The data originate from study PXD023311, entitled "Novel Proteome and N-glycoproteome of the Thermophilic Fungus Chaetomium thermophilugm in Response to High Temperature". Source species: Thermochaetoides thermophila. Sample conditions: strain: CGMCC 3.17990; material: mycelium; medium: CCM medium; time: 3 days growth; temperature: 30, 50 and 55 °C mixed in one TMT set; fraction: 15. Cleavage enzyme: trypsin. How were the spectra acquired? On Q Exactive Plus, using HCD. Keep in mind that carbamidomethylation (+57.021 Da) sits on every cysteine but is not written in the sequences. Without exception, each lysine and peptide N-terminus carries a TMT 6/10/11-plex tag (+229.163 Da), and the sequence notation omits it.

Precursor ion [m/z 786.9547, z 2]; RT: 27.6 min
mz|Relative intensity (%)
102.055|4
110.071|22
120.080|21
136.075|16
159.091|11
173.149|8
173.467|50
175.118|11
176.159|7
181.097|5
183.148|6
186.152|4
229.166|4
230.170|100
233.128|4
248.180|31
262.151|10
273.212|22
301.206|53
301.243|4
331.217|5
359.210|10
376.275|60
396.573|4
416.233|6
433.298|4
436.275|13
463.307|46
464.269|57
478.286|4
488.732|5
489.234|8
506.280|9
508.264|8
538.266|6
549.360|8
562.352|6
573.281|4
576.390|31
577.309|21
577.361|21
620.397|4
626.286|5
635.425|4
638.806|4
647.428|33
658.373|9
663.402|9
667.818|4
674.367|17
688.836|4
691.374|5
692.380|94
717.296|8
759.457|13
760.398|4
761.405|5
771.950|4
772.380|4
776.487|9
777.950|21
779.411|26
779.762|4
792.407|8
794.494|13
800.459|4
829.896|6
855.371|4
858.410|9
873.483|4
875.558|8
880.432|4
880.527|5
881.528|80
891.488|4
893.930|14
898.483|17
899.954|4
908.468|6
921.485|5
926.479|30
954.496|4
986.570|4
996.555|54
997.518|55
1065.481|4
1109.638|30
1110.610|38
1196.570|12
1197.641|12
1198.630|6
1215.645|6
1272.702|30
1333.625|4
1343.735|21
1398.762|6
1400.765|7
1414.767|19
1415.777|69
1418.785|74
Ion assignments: 376.28 y1 +K, 463.31 y2 +S, 576.39 y3 +L, 647.43 y4 +A, 794.49 y5 +F, 881.53 y6 +S, 996.56 y7 +D, 1109.64 y8 +I, 1272.70 y9 +Y, 301.21 b1 +A, 464.27 b2 +Y, 692.38 b4 +ID, 779.41 b5 +S, 926.48 b6 +F, 997.52 b7 +A, 1110.61 b8 +L, 1197.64 b9 +S, 776.49 y5-18, 674.37 b4-18, 761.41 b5-18, 908.47 b6-18, 273.21 a1, 436.28 a2, 549.36 a3, 898.48 a6, 777.95 parent-18(2+), 120.08 immonium F, 136.08 immonium Y, 230.17 whole tag
Likeliest peptide: AYIDSFALSK
Match probability: 0.99
Theoretical neutral mass: 1571.8965 Da
Matched intensity: 59%
Bond coverage: 9 of 9
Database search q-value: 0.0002
Protein match: SH3 domain-containing protein (CTHT_0010590, G0S0M9)
Organism: Chaetomium thermophilum
Observed mass: 1571.895 Da
Order not shown by the fragments: none